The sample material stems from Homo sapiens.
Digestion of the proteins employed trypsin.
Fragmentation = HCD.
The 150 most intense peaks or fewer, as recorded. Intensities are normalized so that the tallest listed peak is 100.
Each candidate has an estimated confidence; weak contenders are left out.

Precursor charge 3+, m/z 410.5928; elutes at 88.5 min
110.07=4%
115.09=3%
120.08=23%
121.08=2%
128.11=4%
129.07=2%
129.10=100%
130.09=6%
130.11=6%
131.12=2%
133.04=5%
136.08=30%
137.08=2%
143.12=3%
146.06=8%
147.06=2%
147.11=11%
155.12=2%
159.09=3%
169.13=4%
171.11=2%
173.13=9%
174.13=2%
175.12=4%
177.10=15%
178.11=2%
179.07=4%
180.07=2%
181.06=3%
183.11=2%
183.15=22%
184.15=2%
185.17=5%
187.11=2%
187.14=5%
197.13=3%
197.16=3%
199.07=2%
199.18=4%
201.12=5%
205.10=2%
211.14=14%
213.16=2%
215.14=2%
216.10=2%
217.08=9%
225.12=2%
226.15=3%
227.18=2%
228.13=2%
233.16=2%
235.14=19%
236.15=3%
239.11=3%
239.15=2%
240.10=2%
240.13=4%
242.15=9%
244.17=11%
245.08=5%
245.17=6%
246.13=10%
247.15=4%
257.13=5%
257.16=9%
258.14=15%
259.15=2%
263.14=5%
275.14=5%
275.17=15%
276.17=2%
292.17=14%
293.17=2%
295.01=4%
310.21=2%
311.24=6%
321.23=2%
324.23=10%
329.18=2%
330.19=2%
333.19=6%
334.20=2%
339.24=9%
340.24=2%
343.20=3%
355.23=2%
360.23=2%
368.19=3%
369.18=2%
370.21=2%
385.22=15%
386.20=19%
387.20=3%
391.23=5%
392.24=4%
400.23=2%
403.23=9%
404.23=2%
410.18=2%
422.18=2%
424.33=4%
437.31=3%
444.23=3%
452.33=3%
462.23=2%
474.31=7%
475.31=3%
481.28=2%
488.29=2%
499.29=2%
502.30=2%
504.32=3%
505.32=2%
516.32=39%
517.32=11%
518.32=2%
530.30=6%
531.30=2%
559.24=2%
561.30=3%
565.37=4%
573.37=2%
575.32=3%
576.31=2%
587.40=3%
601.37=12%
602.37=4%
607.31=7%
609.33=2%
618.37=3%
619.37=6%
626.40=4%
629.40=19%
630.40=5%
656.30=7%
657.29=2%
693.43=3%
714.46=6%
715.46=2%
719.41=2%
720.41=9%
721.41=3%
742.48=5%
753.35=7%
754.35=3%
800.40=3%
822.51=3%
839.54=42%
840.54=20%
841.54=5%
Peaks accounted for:
| m/z | ion |
|---|---|
| 129.10 | y1-H2O |
| 130.09 | y1-NH3 |
| 130.11 | y1-H2O 13C |
| 136.08 | imm Y |
| 137.08 | imm Y 13C |
| 147.11 | y1 |
| 235.14 | a2 |
| 236.15 | a2 13C |
| 257.16 | y2-H2O |
| 258.14 | y2-NH3 |
| 259.15 | y2-NH3 13C |
| 263.14 | b2 |
| 275.17 | y2 |
| 276.17 | y2 13C |
| 324.23 | internal PII |
| 339.24 | internal KPI |
| 340.24 | internal KPI 13C |
| 355.23 | internal ILQ |
| 370.21 | internal LQQ |
| 385.22 | y3-H2O |
| 386.20 | y3-NH3 |
| 387.20 | y3-NH3 13C |
| 391.23 | b3 |
| 403.23 | y3 |
| 404.23 | y3 13C |
| 437.31 | internal PIIL |
| 488.29 | b4 |
| 499.29 | y4-NH3 |
| 516.32 | y4 |
| 517.32 | y4 13C |
| 518.32 | y4 13C2 |
| 565.37 | internal PIILQ |
| 573.37 | a5 |
| 601.37 | b5 |
| 602.37 | b5 13C |
| 629.40 | y5 |
| 630.40 | y5 13C |
| 693.43 | internal PIILQQ |
| 714.46 | b6 |
| 715.46 | b6 13C |
| 742.48 | y6 |
| 822.51 | y7-NH3 |
| 839.54 | y7 |
| 840.54 | y7 13C |
| 841.54 | y7 13C2 |
Ranking:
  VYKPIILQQK, probability 99%
Calculated mass: 1228.7543 Da
Precursor error: +1.8 ppm
Intensity explained: 53%
Neutral mass: 1228.757 Da
Order not shown by the fragments: V1-Y2